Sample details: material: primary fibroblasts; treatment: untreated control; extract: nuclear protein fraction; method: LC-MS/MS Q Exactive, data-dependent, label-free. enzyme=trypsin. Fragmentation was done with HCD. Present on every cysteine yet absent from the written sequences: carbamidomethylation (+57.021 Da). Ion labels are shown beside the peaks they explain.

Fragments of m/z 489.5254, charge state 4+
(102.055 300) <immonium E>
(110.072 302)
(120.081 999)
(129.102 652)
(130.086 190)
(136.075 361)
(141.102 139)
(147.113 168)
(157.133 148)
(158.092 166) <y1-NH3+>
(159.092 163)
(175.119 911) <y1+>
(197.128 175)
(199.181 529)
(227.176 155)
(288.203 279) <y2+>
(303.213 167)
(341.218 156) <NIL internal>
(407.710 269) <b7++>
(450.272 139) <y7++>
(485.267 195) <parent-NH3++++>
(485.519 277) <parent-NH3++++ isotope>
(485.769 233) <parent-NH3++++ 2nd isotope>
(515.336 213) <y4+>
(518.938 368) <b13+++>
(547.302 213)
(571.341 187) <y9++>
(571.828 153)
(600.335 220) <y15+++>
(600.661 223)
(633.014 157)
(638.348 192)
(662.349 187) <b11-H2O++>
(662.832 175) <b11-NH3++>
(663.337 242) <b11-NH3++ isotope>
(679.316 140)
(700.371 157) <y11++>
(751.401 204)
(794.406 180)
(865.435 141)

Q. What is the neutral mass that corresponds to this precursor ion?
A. 1954.072 Da = 4 × (m/z − 1.00728).

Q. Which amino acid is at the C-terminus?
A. It is arginine (R).

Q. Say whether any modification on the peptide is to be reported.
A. Nope.

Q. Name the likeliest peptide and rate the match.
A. RGVSREEIEREVNILR 99%

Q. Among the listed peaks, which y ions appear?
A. y1, y2, y4, y7, y9, y11 and y15.

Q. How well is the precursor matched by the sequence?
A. Against the calculated m/z of 489.5250, the error is +0.9 ppm.

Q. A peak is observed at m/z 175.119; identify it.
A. The peak at m/z 175.119 is y1+: the last residue (R), charge 1+.